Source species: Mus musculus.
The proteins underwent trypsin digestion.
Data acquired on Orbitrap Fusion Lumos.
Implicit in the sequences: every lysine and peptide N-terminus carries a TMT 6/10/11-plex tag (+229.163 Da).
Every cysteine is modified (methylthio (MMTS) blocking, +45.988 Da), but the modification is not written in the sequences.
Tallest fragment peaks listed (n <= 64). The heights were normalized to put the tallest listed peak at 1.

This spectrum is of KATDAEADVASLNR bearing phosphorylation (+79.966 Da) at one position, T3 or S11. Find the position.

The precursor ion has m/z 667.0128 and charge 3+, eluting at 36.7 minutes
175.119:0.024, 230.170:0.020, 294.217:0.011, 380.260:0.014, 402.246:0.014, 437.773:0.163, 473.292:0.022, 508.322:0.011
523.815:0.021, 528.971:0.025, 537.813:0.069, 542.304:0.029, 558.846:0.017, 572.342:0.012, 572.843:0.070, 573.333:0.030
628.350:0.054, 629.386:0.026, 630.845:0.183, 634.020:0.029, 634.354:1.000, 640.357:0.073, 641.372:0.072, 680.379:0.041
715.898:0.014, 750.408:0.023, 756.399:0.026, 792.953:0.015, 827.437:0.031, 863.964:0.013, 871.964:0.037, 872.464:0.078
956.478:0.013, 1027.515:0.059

Ion evidence (b4 2+ at 437.773, b6 2+ at 537.813 and b8 2+ at 630.845) fits S11, not T3. The position is S11, as in KATDAEADVAS(ph)LNR.

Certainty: 0.99
Annotation: 175.119 is y1, 230.170 is cleaved tag, 294.217 is b1 2+, 380.260 is b3 2+, 402.246 is y3, 437.773 is b4 2+, 473.292 is b5 2+, 537.813 is b6 2+, 542.304 is y5-H3PO4, 573.333 is b7 2+, 630.845 is b8 2+, 634.354 is precursor-H3PO4 3+, 641.372 is y6-H3PO4, 680.379 is b9 2+, 715.898 is b10 2+, 750.408 is b11-H3PO4 2+, 756.399 is y7-H3PO4, 827.437 is y8-H3PO4, 863.964 is b13-H3PO4 2+, 956.478 is y9-H3PO4, 1027.515 is y10-H3PO4